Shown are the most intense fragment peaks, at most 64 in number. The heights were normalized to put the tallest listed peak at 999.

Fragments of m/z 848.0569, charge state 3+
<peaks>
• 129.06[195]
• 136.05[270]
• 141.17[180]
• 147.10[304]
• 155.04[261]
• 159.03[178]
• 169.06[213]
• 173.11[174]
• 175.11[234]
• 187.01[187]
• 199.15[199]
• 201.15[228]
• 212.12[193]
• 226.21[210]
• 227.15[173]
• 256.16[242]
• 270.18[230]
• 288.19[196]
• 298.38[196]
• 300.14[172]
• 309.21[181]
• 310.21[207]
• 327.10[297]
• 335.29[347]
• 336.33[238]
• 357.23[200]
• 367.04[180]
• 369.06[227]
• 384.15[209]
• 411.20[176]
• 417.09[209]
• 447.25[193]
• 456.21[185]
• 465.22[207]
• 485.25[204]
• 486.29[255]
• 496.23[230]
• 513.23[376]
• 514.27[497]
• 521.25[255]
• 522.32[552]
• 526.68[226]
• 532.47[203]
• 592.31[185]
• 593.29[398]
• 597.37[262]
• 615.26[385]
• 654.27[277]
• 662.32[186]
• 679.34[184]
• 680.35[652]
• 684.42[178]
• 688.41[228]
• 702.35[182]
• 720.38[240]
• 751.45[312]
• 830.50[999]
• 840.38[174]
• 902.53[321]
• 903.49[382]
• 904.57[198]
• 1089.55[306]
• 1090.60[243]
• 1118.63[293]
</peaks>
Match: no peptide assigned
Observed mass: 2541.149 Da

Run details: The sample analysed here came from Mus musculus. Note that the instrument was Orbitrap Fusion Lumos. Low-resolution MS/MS; allow 0.5 m/z on fragment masses.